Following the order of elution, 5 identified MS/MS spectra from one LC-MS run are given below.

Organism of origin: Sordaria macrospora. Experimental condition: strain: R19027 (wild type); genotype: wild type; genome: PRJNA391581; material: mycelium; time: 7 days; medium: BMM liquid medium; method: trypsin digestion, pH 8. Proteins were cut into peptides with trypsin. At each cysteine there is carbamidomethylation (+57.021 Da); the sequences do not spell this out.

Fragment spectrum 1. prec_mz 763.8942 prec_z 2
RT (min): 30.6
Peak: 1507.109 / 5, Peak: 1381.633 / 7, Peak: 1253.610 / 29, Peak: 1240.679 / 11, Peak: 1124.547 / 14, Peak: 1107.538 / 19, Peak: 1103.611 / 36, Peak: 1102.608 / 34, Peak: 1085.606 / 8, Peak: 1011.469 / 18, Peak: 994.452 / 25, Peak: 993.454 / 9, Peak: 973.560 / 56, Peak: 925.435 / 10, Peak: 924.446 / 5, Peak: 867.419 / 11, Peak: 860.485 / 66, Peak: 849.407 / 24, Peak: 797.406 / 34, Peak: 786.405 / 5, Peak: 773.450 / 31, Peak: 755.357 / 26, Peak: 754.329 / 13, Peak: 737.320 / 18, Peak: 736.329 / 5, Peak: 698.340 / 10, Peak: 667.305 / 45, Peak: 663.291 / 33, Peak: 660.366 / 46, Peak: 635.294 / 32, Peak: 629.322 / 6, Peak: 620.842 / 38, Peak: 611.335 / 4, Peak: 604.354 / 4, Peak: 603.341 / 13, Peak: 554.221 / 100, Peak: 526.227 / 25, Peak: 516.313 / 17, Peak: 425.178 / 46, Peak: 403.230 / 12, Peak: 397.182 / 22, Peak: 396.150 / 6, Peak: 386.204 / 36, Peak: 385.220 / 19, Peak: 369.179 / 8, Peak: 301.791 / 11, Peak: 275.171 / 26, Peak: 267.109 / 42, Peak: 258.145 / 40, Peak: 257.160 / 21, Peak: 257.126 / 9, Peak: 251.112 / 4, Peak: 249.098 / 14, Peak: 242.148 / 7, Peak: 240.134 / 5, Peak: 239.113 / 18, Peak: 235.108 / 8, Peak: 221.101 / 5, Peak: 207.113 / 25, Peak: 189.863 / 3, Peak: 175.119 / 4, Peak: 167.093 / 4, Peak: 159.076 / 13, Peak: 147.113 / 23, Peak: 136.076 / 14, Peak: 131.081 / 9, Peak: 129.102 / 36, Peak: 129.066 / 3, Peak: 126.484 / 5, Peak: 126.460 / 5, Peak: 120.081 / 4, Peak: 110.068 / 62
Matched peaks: 129.10 [y1-H2O] | 131.08 [a2] | 147.11 [y1] | 159.08 [b2] | 239.11 [internal-EH-CO] | 242.15 [internal-LQ] | 249.10 [internal-EH-H2O] | 257.13 [internal-QQ] | 257.16 [y2-H2O] | 258.15 [y2-NH3] | 267.11 [internal-EH] | 275.17 [y2] | 385.22 [y3-H2O] | 386.20 [y3-NH3] | 396.15 [internal-EHE] | 397.18 [a4] | 403.23 [y3] | 425.18 [b4] | 516.31 [y4] | 526.23 [a5] | 554.22 [b5] | 603.34 [y5] | 611.34 [y11-H2O^2+] | 660.37 [y6] | 667.31 [b6] | 736.33 [b7-H2O] | 754.33 [b7] | 773.45 [y7] | 849.41 [b8-H2O] | 860.49 [y8] | 867.42 [b8] | 924.45 [b9] | 973.56 [y9] | 993.45 [b10-H2O] | 1011.47 [b10] | 1102.61 [y10] | 1103.61 [y10 iso1] | 1124.55 [b11]
Peptide: SAEHELSLGSLQQK, 99%
Modifications: none
Calculated monoisotopic mass: 1525.7736 Da
Error: +0.1 ppm
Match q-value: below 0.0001
Protein match: PRO11 (pro11, A0A8S8ZGG8)
Taxon: Sordaria macrospora

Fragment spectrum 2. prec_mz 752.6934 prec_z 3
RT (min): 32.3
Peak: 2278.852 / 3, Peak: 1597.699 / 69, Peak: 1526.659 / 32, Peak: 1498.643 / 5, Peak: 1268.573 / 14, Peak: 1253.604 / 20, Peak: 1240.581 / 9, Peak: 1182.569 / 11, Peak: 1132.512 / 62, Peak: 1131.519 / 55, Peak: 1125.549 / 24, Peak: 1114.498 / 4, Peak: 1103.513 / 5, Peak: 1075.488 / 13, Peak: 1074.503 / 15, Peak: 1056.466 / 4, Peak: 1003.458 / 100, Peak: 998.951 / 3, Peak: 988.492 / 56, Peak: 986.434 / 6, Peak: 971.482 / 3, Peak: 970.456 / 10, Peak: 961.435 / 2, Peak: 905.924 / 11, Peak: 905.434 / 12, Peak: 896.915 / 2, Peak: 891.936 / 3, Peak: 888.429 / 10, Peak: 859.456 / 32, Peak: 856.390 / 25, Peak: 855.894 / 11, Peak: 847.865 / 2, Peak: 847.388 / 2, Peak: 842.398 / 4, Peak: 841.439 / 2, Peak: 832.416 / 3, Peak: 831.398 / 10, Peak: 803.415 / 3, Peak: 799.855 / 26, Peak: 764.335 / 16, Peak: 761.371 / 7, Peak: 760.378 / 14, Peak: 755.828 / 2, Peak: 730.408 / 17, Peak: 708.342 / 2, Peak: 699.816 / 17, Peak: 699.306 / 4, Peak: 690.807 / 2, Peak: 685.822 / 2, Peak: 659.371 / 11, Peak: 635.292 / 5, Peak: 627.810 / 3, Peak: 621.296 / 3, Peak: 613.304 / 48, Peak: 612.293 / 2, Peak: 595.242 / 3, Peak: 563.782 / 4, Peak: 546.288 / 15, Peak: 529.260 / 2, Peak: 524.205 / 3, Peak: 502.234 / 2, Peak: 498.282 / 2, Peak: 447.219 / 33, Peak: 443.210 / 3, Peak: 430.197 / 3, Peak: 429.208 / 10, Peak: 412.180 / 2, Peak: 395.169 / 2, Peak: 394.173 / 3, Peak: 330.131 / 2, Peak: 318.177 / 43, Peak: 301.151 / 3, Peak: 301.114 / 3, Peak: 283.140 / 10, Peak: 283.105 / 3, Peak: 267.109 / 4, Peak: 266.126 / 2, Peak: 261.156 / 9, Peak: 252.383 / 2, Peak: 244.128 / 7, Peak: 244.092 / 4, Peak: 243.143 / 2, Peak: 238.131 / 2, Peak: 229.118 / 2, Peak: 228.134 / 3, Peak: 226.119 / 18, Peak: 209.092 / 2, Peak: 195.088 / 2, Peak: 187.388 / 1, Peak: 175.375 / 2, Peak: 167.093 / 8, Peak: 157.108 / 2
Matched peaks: 167.09 [internal-GH-CO] | 195.09 [internal-GH] | 228.13 [internal-LN] | 229.12 [internal-VE] | 243.14 [y2-H2O] | 244.09 [internal-AGD] | 244.13 [y2-NH3] | 261.16 [y2] | 266.13 [internal-AGH] | 267.11 [internal-HE] | 283.11 [internal-EGN-H2O] | 301.11 [internal-EGN] | 301.15 [y3-NH3] | 318.18 [y3] | 330.13 [internal-EEA] | 395.17 [internal-AGHE] | 429.21 [y4-H2O] | 430.20 [y4-NH3] | 443.21 [internal-EEAL] | 447.22 [y4] | 498.28 [b4] | 502.23 [b9^2+] | 529.26 [y5-NH3] | 546.29 [y5] | 613.30 [b5] | 659.37 [y6] | 690.81 [b13-NH3^2+] | 699.31 [b13^2+] | 730.41 [y7] | 760.38 [b6] | 803.42 [a7] | 831.40 [b7] | 841.44 [y8-H2O] | 847.39 [b16-NH3^2+] | 855.89 [b16^2+] | 859.46 [y8] | 888.43 [b8] | 896.92 [b17-NH3^2+] | 905.43 [b17^2+] | 961.44 [b18-NH3^2+] | 986.43 [b9-NH3] | 988.49 [y9] | 1003.46 [b9] | 1074.50 [b10] | 1114.50 [b11-NH3] | 1125.55 [y10] | 1131.52 [b11] | 1182.57 [y11] | 1240.58 [a12] | 1253.60 [y12] | 1268.57 [b12] | 1526.66 [b14] | 1597.70 [b15]
Peptide: RLNNDFAGDAGHEEALVEGNK, 99%
Modifications: none
Calculated monoisotopic mass: 2255.0567 Da
Error: +0.7 ppm
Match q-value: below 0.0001
Protein match: Autophagy-related protein 3 (SMACR_05399, A0A8S8ZMV5)
Taxon: Sordaria macrospora

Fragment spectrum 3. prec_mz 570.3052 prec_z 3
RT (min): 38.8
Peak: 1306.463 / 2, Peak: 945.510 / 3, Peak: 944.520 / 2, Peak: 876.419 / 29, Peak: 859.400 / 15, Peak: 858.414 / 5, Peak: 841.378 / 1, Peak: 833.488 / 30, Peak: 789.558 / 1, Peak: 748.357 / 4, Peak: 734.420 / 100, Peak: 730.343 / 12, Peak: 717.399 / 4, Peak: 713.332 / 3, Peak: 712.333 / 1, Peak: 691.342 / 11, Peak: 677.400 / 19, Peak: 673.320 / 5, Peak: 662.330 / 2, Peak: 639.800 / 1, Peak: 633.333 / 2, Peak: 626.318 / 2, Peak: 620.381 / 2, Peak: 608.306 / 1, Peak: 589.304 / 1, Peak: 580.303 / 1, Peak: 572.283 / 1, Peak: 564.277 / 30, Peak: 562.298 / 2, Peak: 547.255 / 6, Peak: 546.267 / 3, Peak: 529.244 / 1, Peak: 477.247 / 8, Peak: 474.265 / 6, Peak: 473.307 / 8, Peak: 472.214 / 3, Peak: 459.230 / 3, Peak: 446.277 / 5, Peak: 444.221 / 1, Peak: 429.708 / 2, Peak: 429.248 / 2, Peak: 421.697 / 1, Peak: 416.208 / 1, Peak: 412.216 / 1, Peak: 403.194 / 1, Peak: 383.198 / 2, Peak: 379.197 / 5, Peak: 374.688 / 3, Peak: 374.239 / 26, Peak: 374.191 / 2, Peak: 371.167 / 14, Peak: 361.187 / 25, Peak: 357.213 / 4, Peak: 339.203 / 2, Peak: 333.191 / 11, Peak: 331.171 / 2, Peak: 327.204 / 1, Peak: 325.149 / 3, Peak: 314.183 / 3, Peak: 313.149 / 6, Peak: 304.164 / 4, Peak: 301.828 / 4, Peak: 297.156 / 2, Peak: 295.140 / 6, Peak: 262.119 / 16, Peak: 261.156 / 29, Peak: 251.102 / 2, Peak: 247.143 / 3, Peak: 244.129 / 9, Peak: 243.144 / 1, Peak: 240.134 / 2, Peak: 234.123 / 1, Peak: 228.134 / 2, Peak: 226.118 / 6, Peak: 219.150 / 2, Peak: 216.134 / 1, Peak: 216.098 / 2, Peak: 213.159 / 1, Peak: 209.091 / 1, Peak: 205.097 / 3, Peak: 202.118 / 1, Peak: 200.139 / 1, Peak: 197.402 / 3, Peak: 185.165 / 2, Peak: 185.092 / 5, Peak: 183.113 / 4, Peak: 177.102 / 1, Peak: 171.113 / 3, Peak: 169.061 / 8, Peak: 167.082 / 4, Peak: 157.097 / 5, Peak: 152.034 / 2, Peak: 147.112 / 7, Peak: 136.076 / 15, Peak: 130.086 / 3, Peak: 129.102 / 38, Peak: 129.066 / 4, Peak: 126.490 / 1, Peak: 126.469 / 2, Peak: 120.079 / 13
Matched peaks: 120.08 [imm. F] | 129.10 [y1-H2O] | 130.09 [y1-NH3] | 136.08 [imm. Y] | 147.11 [y1] | 157.10 [internal-VG] | 167.08 [internal-SP-H2O] | 169.06 [b2-NH3] | 177.10 [internal-GF-CO] | 185.09 [internal-SP] | 185.17 [internal-VL-CO] | 200.14 [internal-QV-CO] | 205.10 [internal-GF] | 213.16 [internal-VL] | 216.10 [internal-SQ] | 219.15 [internal-FV-CO] | 228.13 [internal-QV] | 243.14 [y2-H2O] | 244.13 [y2-NH3] | 247.14 [internal-FV] | 251.10 [internal-YS] | 261.16 [y2] | 262.12 [internal-GGF] | 295.14 [internal-PSQ-H2O] | 297.16 [b3-NH3] | 304.16 [internal-GFV] | 313.15 [internal-PSQ] | 314.18 [b3] | 327.20 [internal-VLN] | 331.17 [b6^2+] | 339.20 [y6^2+] | 357.21 [y3-NH3] | 361.19 [internal-VGGF] | 374.24 [y3] | 374.69 [b7^2+] | 379.20 [internal-KYS] | 412.22 [internal-PSQV] | 429.71 [b8-H2O^2+] | 459.23 [b4-H2O] | 473.31 [y4] | 477.25 [b4] | 546.27 [b5-H2O] | 547.26 [b5-NH3] | 564.28 [b5] | 620.38 [y5] | 677.40 [y6] | 717.40 [y7-NH3] | 730.34 [b7-H2O] | 734.42 [y7] | 748.36 [b7] | 833.49 [y8] | 858.41 [b8-H2O] | 859.40 [b8-NH3] | 876.42 [b8] | 944.52 [y9-NH3]
Peptide: GQKYSPSQVGGFVLNK, 99%
Modifications: none
Calculated monoisotopic mass: 1707.8944 Da
Error: -0.4 ppm
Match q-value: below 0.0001
Protein match: Iron-sulfur cluster biogenesis chaperone, mitochondrial (SMACR_03781, A0A8S8ZHR6)
Taxon: Sordaria macrospora

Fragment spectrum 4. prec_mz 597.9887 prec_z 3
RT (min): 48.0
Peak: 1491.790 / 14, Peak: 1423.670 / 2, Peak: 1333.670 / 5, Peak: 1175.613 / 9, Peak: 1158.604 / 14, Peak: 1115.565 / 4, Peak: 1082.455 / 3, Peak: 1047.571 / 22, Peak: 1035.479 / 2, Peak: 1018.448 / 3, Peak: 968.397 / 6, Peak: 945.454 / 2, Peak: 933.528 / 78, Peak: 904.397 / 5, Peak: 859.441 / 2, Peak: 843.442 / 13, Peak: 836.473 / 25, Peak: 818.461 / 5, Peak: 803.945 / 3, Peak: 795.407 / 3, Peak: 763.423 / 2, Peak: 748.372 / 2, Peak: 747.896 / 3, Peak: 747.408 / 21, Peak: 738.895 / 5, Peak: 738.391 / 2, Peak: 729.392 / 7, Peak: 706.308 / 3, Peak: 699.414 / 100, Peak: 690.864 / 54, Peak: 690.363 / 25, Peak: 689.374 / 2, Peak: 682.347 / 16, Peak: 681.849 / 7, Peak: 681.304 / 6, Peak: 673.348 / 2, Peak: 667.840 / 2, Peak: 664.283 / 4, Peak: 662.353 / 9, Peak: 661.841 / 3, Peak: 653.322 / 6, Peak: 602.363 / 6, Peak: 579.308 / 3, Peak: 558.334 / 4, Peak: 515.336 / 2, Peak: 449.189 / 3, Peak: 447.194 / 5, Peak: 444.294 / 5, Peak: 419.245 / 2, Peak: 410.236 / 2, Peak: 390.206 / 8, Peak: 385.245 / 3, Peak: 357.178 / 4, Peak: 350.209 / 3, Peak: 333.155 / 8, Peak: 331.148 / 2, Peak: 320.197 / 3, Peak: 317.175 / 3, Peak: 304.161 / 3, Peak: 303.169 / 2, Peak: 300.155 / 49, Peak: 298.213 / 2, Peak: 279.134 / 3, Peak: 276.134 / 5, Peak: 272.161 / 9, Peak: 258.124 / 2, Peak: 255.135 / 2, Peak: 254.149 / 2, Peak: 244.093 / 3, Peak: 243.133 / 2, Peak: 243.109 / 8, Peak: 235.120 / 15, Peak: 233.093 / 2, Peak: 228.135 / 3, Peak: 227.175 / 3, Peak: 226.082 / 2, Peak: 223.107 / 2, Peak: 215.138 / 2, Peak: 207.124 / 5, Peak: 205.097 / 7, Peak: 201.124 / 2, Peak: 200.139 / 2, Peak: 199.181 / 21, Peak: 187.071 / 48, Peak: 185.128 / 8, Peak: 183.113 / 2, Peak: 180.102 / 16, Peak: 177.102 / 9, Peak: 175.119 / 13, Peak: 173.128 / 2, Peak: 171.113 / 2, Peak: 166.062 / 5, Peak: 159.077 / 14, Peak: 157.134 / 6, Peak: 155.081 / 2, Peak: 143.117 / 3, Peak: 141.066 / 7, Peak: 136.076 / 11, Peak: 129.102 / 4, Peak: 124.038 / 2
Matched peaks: 143.12 [internal-IG-CO] | 159.08 [a2] | 171.11 [internal-IG] | 175.12 [y1] | 177.10 [internal-GF-CO] | 187.07 [b2] | 199.18 [internal-LI-CO] | 205.10 [internal-GF] | 207.12 [internal-PH-CO] | 215.14 [internal-EL-CO] | 227.18 [internal-LI] | 228.14 [internal-AGV] | 235.12 [internal-PH] | 243.11 [internal-QN] | 243.13 [internal-EL] | 272.16 [a3] | 276.13 [internal-FQ] | 300.16 [b3] | 333.16 [internal-GFQ] | 350.21 [y7^2+] | 444.29 [y4] | 515.34 [y5] | 579.31 [y11-H2O^2+] | 602.36 [y6] | 681.85 [y13-NH3^2+] | 690.36 [y13^2+] | 699.41 [y7] | 738.39 [y14-NH3^2+] | 818.46 [y8-H2O] | 836.47 [y8] | 933.53 [y9] | 1047.57 [y10] | 1158.60 [y11-NH3]
Peptide: GELIGFQNPHPSAGVLR, 99%
Modifications: none
Calculated monoisotopic mass: 1790.9428 Da
Error: +0.8 ppm
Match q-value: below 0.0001
Protein match: Metallo-beta-lactamase domain-containing protein (SMACR_12092, A0A8S9A3D8)
Taxon: Sordaria macrospora

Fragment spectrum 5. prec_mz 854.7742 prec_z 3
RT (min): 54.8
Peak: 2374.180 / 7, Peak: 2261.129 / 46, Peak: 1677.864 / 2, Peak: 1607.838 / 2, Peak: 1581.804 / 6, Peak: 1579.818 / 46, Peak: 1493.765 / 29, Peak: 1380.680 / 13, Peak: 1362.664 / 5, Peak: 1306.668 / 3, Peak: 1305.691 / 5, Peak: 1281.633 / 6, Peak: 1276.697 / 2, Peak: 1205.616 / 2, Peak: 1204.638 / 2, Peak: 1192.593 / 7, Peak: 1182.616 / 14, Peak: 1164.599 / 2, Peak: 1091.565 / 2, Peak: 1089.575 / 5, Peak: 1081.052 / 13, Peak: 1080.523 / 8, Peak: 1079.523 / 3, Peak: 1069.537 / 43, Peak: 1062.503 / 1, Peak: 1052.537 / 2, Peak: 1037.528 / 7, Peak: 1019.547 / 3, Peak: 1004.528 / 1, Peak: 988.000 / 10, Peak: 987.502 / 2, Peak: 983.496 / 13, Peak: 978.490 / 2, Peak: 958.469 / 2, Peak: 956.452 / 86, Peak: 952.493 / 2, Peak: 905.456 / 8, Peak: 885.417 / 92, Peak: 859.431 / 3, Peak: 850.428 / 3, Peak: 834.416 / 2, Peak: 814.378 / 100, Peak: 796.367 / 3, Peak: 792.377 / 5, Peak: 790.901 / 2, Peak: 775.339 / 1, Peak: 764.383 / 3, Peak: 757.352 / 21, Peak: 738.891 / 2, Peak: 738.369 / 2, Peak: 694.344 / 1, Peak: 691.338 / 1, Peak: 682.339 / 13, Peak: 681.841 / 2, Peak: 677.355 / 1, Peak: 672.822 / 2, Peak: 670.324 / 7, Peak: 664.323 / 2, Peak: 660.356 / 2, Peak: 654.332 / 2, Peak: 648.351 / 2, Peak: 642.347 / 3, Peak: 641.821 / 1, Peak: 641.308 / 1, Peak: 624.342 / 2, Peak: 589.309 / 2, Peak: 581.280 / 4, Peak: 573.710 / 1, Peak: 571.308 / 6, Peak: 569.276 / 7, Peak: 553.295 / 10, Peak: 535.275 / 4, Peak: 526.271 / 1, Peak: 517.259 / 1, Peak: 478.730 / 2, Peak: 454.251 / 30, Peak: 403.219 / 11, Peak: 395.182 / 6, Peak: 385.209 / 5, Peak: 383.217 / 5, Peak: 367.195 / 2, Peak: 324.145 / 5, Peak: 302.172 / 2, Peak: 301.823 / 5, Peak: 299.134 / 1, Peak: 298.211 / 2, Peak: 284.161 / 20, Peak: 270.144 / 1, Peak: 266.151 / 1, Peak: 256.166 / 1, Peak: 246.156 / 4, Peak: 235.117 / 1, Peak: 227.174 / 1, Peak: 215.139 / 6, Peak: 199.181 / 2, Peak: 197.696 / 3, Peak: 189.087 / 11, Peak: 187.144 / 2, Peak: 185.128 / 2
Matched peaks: 185.13 [internal-LA] | 187.14 [internal-TI-CO] | 189.09 [b2] | 199.18 [internal-LL-CO] | 215.14 [internal-TI] | 227.17 [internal-LL] | 235.12 [internal-HP] | 246.16 [y2] | 256.17 [internal-LAA] | 284.16 [b3-H2O] | 298.21 [internal-LLA] | 299.13 [internal-PNS] | 302.17 [b3] | 324.15 [internal-WH] | 383.22 [y3] | 385.21 [b4-H2O] | 395.18 [internal-AWH] | 403.22 [b4] | 454.25 [y4] | 478.73 [y10^2+] | 526.27 [y11-H2O^2+] | 535.28 [y11^2+] | 569.28 [y5] | 571.31 [b6-H2O] | 589.31 [b6] | 641.31 [b12^2+] | 642.35 [b7-H2O] | 660.36 [b7] | 670.32 [y6] | 681.84 [b13-H2O^2+] | 682.34 [b13-NH3^2+] | 738.89 [b14-NH3^2+] | 757.35 [y7] | 796.37 [y8-H2O] | 814.38 [y8] | 850.43 [y17-NH3^2+] | 885.42 [y9] | 956.45 [y10] | 978.49 [y19-H2O^2+] | 983.50 [b9] | 987.50 [y19^2+] | 1069.54 [y11] | 1164.60 [y12-H2O] | 1182.62 [y12] | 1281.63 [b12] | 1362.66 [b13-H2O] | 1380.68 [b13] | 1493.77 [b14] | 1579.82 [y16] | 1677.86 [b16] | 2261.13 [y22] | 2374.18 [y23]
Peptide: STITSVAWHPNSVLLAAGSTDAHAR, 99%
Modifications: none
Calculated monoisotopic mass: 2561.2986 Da
Error: +0.8 ppm
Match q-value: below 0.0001
Protein match: Actin-related protein 2/3 complex subunit (SMACR_04839, A0A8S8ZTJ1)
Taxon: Sordaria macrospora